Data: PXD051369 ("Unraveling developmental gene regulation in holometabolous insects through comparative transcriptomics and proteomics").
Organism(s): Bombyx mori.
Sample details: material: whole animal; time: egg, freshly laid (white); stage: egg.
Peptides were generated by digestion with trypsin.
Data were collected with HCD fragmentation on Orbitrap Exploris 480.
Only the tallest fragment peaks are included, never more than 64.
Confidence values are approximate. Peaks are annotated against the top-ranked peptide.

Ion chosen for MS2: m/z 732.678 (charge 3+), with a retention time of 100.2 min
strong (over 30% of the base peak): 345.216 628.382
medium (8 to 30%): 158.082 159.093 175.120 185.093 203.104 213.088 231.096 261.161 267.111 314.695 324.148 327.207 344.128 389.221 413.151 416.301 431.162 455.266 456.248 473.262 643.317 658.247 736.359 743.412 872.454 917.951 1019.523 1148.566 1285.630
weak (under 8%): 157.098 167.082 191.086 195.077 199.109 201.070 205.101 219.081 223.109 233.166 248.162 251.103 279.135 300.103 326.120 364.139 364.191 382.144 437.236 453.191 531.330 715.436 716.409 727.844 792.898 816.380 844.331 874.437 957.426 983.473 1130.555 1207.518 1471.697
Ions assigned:
  175.120 y1 +R
  416.301 y3 +LK
  531.330 y4 +D
  628.382 y5 +P
  314.695 y5^2
  743.412 y6 +D
  872.454 y7 +E
  1019.523 y8 +F
  1148.566 y9 +E
  1285.630 y10 +H
  643.317 y10^2
  1471.697 y11 +W
  736.359 y11^2
  792.898 y12^2 +L
  874.437 y13^2 +Y
  917.951 y14^2 +S
  983.473 y15^2 +M
  231.096 b2 +ET
  1130.555 y9-H2O
  727.844 y11-NH3^2
  213.088 b2-H2O
  344.128 b3-H2O
  431.162 b4-H2O
  203.104 a2
  191.086 int(MS-CO)
  201.070 int(MS-H2O)
  219.081 int(MS)
  223.109 int(SY-CO)
  251.103 int(SY)
  267.111 int(HE)
  324.148 int(WH)
  364.191 int(SYL)
  382.144 int(MSY)
  453.191 int(WHE)
  159.093 imm W
Assignment: ETMSYLWHEFEDPDLKR [almost certain, 99%]
Molecular formula: C99H142N24O31S
Bond coverage: 14 of 16
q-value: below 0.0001
Organism: Bombyx mori
Order taken from the database: E1-T2, L15-K16